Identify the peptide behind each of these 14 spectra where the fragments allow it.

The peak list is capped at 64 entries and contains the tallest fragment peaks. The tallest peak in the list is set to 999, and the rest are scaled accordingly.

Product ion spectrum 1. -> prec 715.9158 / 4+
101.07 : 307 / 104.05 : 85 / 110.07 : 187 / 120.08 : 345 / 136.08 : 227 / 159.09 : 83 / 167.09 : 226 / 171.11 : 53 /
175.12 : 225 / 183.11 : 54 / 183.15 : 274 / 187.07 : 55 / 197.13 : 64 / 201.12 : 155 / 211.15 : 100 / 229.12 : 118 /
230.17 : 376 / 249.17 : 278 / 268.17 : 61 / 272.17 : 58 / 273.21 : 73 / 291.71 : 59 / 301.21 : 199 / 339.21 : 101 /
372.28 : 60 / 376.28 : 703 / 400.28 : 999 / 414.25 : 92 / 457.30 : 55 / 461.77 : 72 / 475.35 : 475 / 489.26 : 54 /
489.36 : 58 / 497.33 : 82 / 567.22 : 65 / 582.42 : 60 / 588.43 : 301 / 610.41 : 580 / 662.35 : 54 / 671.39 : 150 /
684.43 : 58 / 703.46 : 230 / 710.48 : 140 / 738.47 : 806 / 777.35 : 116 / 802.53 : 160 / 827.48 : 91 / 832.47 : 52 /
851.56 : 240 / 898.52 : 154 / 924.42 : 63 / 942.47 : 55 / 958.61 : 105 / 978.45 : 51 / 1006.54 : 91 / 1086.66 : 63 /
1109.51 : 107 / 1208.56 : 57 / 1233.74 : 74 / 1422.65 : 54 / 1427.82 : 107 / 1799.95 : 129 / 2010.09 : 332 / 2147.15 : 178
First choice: (+229.16)-AVPIQIPLGAEDH(+57.02)FQGVVDLVK(+229.16)
How sure: 70%
Annotated peaks: 101.07 is imm. Q | 110.07 is imm. H | 120.08 is imm. F | 171.11 is LG internal | 183.15 is PI-CO internal | 197.13 is VP internal | 201.12 is DL-CO internal | 211.15 is PI internal | 229.12 is DL internal | 230.17 is cleaved tag | 268.17 is PLG internal | 273.21 is a1 | 301.21 is b1 | 339.21 is PIQ internal | 372.28 is a2 | 376.28 is y1 | 400.28 is b2 | 475.35 is y2 | 497.33 is b3 | 582.42 is a4 | 588.43 is y3 | 610.41 is b4 | 703.46 is y4 | 710.48 is a5 | 738.47 is b5 | 802.53 is y5 | 851.56 is b6 | 958.61 is y7 | 1086.66 is y8 | 1233.74 is y9 | 1427.82 is y10 | 1799.95 is y14 | 2010.09 is y16

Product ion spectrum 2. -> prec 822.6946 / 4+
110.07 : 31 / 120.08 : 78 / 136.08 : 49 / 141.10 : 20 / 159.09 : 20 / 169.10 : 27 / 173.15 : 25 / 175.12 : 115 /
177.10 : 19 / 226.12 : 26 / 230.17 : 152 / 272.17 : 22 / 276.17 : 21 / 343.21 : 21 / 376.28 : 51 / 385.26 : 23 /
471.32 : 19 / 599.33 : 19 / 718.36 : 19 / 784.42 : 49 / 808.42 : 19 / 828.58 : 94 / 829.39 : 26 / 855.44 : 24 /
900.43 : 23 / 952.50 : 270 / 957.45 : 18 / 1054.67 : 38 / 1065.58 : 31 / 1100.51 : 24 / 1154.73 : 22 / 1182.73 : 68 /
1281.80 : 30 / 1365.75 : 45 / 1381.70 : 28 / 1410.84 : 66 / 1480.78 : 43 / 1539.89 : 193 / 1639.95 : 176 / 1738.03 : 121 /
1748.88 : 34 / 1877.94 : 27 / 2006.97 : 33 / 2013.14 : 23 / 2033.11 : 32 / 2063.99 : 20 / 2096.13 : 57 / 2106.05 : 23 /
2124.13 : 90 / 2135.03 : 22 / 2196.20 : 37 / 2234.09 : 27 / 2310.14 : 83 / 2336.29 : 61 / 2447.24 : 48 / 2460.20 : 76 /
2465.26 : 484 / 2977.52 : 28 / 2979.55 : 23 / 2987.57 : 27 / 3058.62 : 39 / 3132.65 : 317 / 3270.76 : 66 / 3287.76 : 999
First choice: unknown

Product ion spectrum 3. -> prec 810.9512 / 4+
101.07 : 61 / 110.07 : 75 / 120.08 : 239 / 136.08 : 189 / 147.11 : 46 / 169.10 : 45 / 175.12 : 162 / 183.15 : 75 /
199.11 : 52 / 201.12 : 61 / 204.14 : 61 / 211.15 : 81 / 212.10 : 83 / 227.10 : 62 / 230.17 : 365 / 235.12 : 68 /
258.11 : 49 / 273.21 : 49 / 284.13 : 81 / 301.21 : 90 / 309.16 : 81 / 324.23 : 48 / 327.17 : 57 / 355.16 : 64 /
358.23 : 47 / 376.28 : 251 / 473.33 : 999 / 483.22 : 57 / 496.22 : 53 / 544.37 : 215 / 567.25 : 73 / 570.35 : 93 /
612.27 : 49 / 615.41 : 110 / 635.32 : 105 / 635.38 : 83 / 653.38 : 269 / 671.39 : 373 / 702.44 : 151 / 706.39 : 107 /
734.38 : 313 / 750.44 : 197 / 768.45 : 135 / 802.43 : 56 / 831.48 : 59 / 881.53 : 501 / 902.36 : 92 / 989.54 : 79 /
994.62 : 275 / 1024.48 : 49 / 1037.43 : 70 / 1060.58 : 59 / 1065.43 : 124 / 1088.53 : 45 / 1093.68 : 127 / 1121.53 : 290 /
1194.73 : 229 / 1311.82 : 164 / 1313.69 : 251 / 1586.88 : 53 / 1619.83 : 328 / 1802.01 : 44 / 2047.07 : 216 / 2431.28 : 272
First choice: (+229.16)-APATTPLLVTPPGGPTQVPEGAQQ(+0.98)SAAPK(+229.16)
How sure: 95%
Annotated peaks: 101.07 is imm. Q | 169.10 is PA internal | 183.15 is PL-CO internal | 199.11 is TP internal | 201.12 is VT internal | 211.15 is PL internal | 212.10 is PGG internal | 227.10 is PE internal | 230.17 is cleaved tag | 258.11 is QQ(+0.98) internal | 273.21 is a1 | 284.13 is PEG internal | 301.21 is b1 | 309.16 is PPGG internal | 324.23 is PLL internal | 327.17 is PTQ internal | 355.16 is PEGA internal | 376.28 is y1 | 473.33 is y2 | 483.22 is PEGAQ internal | 544.37 is y3 | 570.35 is b4 | 612.27 is PEGAQQ(+0.98) internal | 615.41 is y4 | 653.38 is b5-H2O | 671.39 is b5 | 702.44 is y5 | 750.44 is b6-H2O | 768.45 is b6 | 831.48 is y6 | 881.53 is b7 | 994.62 is b8 | 1093.68 is b9 | 1194.73 is b10 | 1313.69 is y11 | 2047.07 is y19

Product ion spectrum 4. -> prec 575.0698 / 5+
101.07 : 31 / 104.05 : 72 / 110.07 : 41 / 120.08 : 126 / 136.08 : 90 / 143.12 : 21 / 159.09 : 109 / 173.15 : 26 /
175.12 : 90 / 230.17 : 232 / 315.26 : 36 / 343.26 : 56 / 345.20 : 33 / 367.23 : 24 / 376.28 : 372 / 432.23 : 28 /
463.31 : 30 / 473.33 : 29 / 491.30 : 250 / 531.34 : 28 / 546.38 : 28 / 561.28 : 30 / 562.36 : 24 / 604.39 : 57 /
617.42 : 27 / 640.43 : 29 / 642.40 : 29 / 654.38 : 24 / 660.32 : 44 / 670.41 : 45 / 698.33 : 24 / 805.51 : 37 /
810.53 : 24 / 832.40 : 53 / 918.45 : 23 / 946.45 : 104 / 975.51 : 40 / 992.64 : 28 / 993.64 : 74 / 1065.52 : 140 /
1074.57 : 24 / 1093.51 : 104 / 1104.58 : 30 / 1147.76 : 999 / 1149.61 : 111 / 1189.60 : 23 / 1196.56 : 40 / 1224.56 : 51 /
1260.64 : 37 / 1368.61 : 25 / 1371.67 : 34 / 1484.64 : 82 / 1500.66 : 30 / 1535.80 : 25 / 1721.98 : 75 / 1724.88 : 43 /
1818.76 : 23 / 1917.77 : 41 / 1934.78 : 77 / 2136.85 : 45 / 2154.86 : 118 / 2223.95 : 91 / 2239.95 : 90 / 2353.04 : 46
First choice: (+229.16)-DTDRDNFMSGDQAVDYGLIDK(+229.16) with a calcium ion in place of two protons (+37.947 Da) (unlocalised)
How sure: 90%
Annotated peaks: 101.07 is imm. Q | 104.05 is imm. M | 120.08 is imm. F | 136.08 is imm. Y | 230.17 is cleaved tag | 345.20 is b1 | 376.28 is y1 | 491.30 is y2 | 604.39 is y3 | 832.40 is b5 | 918.45 is a6 | 946.45 is b6 | 1065.52 is a7 | 1093.51 is b7 | 1189.60 is y8 | 1196.56 is a8 | 1224.56 is b8 | 1260.64 is y9 | 1368.61 is b10 | 1371.67 is y10-NH3 | 1917.77 is b15-NH3 | 1934.78 is b15 | 2136.85 is b17-H2O | 2154.86 is b17

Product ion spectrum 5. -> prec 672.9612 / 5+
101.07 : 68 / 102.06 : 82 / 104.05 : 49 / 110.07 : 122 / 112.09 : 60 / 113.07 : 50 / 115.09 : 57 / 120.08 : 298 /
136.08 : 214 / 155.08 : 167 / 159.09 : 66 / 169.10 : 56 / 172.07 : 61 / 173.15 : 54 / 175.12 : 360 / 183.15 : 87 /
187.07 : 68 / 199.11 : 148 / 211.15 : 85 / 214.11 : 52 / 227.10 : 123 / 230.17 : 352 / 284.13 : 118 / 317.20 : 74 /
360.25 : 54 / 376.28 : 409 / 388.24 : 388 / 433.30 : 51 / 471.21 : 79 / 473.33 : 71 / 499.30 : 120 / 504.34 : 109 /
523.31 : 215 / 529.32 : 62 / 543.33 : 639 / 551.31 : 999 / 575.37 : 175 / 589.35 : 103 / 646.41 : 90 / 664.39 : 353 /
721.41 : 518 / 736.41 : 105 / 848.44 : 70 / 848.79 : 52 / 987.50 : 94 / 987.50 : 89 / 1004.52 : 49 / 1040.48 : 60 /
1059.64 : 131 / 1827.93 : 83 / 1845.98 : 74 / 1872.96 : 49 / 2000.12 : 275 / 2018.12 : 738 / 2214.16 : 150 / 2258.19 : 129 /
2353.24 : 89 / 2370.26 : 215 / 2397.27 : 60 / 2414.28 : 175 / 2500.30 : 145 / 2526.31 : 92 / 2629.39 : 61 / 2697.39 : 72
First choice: (+229.16)-SAYLGPEGVLAGVRPGVPLVDSSTIDPATVR, carrying a potassium ion in place of a proton (+37.956 Da) at an undetermined site
How sure: 40%
Annotated peaks: 102.06 is imm. E | 112.09 is imm. R-NH3 | 136.08 is imm. Y | 155.08 is GP internal | 169.10 is PA internal | 175.12 is y1 | 183.15 is PL-CO internal | 187.07 is EG internal | 199.11 is PE-CO internal | 211.15 is PL internal | 227.10 is PE internal | 230.17 is cleaved tag | 284.13 is GPE internal | 317.20 is b1 | 360.25 is a2 | 388.24 is b2 | 523.31 is a3 | 543.33 is y5 | 551.31 is b3 | 664.39 is b4 | 721.41 is b5 | 848.44 is y25^3 | 1004.52 is b8 | 2258.19 is y22 | 2397.27 is y24-NH3 | 2414.28 is y24 | 2526.31 is y25-NH3 | 2697.39 is y27

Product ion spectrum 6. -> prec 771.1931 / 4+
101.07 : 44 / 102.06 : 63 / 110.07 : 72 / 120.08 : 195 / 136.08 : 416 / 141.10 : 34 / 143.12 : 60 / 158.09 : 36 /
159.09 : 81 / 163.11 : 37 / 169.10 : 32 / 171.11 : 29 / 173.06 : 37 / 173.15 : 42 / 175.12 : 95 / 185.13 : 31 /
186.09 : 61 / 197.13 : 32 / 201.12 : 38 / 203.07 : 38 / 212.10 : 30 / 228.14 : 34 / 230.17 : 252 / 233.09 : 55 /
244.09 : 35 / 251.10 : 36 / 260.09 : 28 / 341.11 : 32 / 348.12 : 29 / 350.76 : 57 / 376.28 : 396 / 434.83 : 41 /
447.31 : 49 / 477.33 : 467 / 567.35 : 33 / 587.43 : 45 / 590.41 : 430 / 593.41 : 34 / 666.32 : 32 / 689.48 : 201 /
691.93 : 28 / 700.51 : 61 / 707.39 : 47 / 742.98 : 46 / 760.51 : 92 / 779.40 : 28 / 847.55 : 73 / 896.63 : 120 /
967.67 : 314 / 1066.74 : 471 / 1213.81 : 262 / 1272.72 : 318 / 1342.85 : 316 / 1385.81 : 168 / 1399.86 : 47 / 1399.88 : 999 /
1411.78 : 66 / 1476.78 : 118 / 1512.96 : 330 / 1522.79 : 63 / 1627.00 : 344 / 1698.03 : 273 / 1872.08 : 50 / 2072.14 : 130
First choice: (+229.16)-K(+229.16)IPVAVFEGINAGDSDYSAVITK(+229.16)
How sure: 99%
Annotated peaks: 102.06 is imm. E | 120.08 is imm. F | 136.08 is imm. Y | 143.12 is VA-CO internal | 158.09 is NA-CO internal | 171.11 is VA internal | 173.06 is GD internal | 186.09 is NA internal | 197.13 is PV internal | 203.07 is DS internal | 228.14 is IN internal | 230.17 is cleaved tag | 233.09 is YS-H2O internal | 244.09 is AGD internal | 251.10 is YS internal | 260.09 is GDS internal | 350.76 is b2^2 | 376.28 is y1 | 477.33 is y2 | 587.43 is b1 | 590.41 is y3 | 689.48 is y4 | 700.51 is b2 | 760.51 is y5 | 847.55 is y6 | 896.63 is b4 | 967.67 is b5 | 1066.74 is b6 | 1213.81 is b7 | 1342.85 is b8 | 1399.88 is b9 | 1512.96 is b10 | 1627.00 is b11 | 1698.03 is b12 | 2072.14 is b16

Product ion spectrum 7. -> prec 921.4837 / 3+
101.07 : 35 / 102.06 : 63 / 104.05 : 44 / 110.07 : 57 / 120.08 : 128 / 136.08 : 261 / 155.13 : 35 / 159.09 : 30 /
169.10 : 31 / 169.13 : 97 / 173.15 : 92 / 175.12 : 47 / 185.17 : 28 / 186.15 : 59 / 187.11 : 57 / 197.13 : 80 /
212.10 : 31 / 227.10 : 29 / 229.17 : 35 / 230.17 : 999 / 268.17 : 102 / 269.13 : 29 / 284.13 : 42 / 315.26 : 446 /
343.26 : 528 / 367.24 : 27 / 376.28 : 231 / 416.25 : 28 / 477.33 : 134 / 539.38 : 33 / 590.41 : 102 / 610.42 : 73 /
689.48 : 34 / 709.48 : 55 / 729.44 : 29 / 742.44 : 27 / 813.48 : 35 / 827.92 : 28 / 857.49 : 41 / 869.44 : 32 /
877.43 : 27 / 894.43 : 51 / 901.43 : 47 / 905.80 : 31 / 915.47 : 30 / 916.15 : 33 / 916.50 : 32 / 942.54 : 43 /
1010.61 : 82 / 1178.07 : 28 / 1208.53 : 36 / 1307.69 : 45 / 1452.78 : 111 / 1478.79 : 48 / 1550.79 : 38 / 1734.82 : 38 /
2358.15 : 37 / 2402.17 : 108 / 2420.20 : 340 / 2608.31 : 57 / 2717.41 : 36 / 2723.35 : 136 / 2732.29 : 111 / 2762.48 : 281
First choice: (+229.16)-IPVAVFEGINAGDSDYSAVITK(+229.16) with a calcium ion in place of two protons (+37.947 Da); the site is not settled
How sure: 90%
Annotated peaks: 120.08 is imm. F | 136.08 is imm. Y | 169.13 is PV-CO internal | 197.13 is PV internal | 230.17 is cleaved tag | 268.17 is PVA internal | 315.26 is a1 | 343.26 is b1 | 367.24 is PVAV internal | 376.28 is y1 | 477.33 is y2 | 539.38 is b3 | 590.41 is y3 | 610.42 is b4 | 689.48 is y4 | 709.48 is b5 | 1010.61 is y7 | 1307.69 is b10 | 1550.79 is b13 | 1734.82 is b15-H2O | 2402.17 is y21-H2O | 2420.20 is y21

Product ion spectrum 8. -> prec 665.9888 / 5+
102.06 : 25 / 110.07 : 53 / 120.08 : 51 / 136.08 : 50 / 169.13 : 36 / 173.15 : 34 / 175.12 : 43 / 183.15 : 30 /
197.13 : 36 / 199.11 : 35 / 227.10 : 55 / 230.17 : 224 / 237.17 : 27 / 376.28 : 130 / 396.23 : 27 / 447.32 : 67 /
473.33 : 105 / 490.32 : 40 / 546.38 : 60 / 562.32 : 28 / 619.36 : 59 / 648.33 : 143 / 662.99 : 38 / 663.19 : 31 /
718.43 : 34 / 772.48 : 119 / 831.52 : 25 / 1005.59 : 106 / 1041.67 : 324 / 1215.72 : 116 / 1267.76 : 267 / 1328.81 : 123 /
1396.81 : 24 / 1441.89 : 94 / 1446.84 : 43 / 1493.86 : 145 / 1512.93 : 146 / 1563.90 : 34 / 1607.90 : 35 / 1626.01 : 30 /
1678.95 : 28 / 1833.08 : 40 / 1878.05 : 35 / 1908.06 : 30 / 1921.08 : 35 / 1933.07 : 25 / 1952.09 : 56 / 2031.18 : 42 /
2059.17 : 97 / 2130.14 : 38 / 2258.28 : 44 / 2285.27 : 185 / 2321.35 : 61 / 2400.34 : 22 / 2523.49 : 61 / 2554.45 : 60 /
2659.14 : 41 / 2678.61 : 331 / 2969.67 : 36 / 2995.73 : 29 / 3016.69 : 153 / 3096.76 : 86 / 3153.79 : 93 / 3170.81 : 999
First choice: none found

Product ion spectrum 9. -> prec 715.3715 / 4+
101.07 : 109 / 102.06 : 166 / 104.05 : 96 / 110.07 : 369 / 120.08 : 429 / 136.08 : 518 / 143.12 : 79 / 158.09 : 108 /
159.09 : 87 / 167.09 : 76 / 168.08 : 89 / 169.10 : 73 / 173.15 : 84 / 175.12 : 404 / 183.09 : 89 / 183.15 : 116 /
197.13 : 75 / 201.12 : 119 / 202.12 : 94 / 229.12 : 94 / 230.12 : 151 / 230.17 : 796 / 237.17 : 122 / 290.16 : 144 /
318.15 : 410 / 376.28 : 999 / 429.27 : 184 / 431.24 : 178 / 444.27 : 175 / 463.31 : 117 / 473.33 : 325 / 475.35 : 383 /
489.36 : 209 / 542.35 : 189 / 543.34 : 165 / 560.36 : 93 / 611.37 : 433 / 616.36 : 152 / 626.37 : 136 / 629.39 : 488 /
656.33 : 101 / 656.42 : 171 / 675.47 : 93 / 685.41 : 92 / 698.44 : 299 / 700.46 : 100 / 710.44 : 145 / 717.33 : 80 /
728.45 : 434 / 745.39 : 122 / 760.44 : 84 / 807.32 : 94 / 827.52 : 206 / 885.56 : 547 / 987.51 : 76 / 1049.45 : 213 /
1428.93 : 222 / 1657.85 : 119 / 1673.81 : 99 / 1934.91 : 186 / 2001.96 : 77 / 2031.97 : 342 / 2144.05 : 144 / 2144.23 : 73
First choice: (+229.16)-AQISVVPPLC(+57.02)PLDISPYDYSK(+229.16) with a calcium ion in place of two protons (+37.947 Da); the site is not settled
How sure: 90%
Annotated peaks: 101.07 is imm. Q | 136.08 is imm. Y | 230.17 is cleaved tag | 376.28 is y1 | 429.27 is b2 | 463.31 is y2 | 542.35 is b3 | 611.37 is b4-H2O | 626.37 is y3 | 629.39 is b4 | 700.46 is a5 | 710.44 is b5-H2O | 728.45 is b5 | 827.52 is b6 | 1657.85 is b13 | 1934.91 is y14 | 2031.97 is y15

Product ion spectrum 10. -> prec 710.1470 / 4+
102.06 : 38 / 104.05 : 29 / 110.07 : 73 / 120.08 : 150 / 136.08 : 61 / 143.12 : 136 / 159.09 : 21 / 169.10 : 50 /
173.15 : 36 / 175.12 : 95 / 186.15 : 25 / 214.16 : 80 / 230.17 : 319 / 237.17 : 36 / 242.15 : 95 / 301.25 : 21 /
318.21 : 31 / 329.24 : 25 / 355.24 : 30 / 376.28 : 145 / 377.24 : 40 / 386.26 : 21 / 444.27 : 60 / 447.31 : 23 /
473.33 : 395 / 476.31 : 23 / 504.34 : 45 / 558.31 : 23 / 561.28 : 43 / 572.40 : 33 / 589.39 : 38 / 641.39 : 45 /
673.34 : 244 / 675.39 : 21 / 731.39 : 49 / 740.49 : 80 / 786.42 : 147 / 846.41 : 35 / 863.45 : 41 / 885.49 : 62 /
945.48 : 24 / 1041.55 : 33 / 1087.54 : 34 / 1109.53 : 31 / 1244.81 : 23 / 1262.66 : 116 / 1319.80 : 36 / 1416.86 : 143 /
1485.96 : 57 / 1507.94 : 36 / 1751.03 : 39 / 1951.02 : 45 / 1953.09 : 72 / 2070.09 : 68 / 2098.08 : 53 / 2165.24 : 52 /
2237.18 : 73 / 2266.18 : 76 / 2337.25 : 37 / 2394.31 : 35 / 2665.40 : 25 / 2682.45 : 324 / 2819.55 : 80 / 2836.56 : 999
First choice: (+229.16)-VDNDLVSDNEGALK(+229.16)FPAVPK(+229.16) plus a sodium ion in place of a proton (+21.982 Da), site not determined
How sure: 90%
Annotated peaks: 102.06 is imm. E | 120.08 is imm. F | 230.17 is cleaved tag | 237.17 is y2^2 | 242.15 is GAL internal | 301.25 is a1 | 329.24 is b1 | 376.28 is y1 | 444.27 is b2 | 473.33 is y2 | 558.31 is b3 | 572.40 is y3 | 673.34 is b4 | 740.49 is y5 | 786.42 is b5 | 885.49 is b6 | 1109.53 is b8 | 1244.81 is y7 | 1485.96 is y10 | 1951.02 is b14 | 1953.09 is y14 | 2070.09 is a15 | 2098.08 is b15 | 2165.24 is y16 | 2266.18 is b17 | 2394.31 is y18

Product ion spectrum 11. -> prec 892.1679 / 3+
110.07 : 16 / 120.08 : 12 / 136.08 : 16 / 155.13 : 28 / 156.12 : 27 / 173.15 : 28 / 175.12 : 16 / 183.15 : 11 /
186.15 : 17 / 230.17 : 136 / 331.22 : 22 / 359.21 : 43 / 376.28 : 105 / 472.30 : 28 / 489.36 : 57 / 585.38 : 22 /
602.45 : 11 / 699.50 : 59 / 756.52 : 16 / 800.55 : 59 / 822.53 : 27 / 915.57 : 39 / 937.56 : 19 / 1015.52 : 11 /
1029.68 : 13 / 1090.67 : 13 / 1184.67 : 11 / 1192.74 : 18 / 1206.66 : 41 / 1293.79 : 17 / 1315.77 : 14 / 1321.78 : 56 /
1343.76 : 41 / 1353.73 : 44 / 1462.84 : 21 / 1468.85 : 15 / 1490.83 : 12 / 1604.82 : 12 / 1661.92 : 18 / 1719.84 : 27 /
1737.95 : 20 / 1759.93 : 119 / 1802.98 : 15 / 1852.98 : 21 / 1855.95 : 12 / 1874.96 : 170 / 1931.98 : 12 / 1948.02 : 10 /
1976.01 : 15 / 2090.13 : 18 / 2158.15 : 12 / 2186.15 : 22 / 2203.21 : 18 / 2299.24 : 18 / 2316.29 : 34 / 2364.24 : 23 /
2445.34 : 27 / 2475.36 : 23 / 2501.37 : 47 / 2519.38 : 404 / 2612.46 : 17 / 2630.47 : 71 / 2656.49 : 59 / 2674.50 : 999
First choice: (+229.16)-ELLSK(+229.16)YEFPGDDTPIIK(+229.16) and a sodium ion in place of a proton (+21.982 Da), position not fixed by the fragments
How sure: 90%
Annotated peaks: 120.08 is imm. F | 136.08 is imm. Y | 230.17 is cleaved tag | 331.22 is a1 | 359.21 is b1 | 376.28 is y1 | 472.30 is b2 | 489.36 is y2 | 585.38 is b3 | 602.45 is y3 | 699.50 is y4 | 800.55 is y5 | 915.57 is y6 | 1029.68 is b5 | 1192.74 is b6 | 1206.66 is y9 | 1293.79 is a7 | 1321.78 is b7 | 1353.73 is y10 | 1468.85 is b8 | 1759.93 is b11 | 1874.96 is b12 | 1948.02 is a13 | 1976.01 is b13 | 2090.13 is y14 | 2158.15 is a15 | 2186.15 is b15 | 2203.21 is y15 | 2299.24 is b16 | 2316.29 is y16 | 2674.50 is parent

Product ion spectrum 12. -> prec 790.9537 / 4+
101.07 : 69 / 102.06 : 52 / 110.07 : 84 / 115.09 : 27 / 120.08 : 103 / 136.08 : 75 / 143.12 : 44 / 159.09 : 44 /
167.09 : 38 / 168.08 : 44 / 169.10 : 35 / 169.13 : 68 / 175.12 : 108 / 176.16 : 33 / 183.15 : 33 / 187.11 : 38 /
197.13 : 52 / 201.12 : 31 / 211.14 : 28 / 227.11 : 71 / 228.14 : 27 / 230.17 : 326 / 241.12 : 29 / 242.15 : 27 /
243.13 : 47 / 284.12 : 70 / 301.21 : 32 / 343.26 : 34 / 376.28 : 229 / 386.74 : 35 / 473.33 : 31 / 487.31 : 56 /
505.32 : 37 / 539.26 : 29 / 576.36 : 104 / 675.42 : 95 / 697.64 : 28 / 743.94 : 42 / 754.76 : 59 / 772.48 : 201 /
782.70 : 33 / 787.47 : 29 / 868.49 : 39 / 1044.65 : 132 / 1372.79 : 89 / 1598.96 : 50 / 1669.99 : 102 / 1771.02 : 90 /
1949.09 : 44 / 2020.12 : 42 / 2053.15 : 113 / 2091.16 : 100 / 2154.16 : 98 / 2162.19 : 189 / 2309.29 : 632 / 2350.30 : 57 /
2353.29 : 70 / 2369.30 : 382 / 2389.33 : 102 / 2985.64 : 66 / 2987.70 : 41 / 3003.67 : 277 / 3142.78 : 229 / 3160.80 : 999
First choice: not identified

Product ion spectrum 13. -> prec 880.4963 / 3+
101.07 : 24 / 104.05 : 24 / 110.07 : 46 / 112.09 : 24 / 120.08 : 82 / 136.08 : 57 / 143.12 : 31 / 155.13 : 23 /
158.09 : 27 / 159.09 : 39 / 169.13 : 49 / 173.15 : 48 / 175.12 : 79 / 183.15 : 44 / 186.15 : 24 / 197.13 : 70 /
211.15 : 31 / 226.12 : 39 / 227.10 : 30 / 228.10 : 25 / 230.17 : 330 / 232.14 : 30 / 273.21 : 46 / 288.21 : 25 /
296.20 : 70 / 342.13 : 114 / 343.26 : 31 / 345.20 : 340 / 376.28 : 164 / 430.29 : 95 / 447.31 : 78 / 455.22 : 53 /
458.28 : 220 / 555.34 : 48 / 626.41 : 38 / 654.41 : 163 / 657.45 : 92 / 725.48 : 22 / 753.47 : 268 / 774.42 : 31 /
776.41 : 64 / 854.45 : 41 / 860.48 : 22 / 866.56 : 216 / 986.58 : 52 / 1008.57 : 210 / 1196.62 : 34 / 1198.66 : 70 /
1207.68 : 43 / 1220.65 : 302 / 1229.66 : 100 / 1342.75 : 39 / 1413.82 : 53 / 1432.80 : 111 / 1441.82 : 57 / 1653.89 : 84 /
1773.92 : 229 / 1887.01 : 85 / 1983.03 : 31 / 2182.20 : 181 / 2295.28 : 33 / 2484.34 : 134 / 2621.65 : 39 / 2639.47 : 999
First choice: no reliable match

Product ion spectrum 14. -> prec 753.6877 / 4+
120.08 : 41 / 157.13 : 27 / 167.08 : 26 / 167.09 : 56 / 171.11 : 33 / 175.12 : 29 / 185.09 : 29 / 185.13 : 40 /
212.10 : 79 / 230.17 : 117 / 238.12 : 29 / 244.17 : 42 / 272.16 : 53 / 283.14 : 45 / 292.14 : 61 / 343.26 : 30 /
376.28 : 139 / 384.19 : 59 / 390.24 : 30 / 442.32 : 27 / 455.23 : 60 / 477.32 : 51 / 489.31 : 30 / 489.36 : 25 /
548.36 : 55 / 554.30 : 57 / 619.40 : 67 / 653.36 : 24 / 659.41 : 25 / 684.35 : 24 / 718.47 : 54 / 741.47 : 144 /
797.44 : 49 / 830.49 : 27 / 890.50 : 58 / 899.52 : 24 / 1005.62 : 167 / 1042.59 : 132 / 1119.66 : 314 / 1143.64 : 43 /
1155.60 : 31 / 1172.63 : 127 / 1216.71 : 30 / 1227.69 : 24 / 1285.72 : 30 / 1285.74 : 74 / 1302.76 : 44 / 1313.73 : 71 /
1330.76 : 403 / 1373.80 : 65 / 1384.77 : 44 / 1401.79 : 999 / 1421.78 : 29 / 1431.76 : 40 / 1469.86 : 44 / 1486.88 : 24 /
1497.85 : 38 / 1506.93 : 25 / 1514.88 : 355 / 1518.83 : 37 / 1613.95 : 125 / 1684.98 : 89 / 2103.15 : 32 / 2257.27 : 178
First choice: (+229.16)-KFVGDNPNAIVAIATPSAQAVVAATK(+229.16)
How sure: 55%
Next best: K(+229.16)FVGDNPNAIVAIATPSAQAVVAATK(+229.16) - 30%
Localization is not certain.
Annotated peaks (top candidate): 120.08 is imm. F | 230.17 is cleaved tag | 244.17 is b2-H2O^2 | 376.28 is y1 | 477.32 is y2 | 548.36 is y3 | 619.40 is y4 | 718.47 is y5 | 890.50 is b6 | 1155.60 is b9-NH3 | 1172.63 is b9 | 1285.72 is b10 | 1384.77 is b11

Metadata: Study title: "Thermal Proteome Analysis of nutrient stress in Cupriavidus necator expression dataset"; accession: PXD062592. The sample derives from Cupriavidus necator H16. The study examines how Cupriavidus necator H16 responds to nitrogen limitation, which induces PHA bioplastic production. Cells were grown 48 h in minimal gluconate medium with full or limited ammonium. They were compared by expression proteomics and by TMT-labelled thermal proteome profiling of intact cells across a heat gradient. The digesting enzyme was trypsin. The measurements were made on Q Exactive. Multiply charged fragments may be listed at their singly charged m/z, since the data were charge-deconvoluted.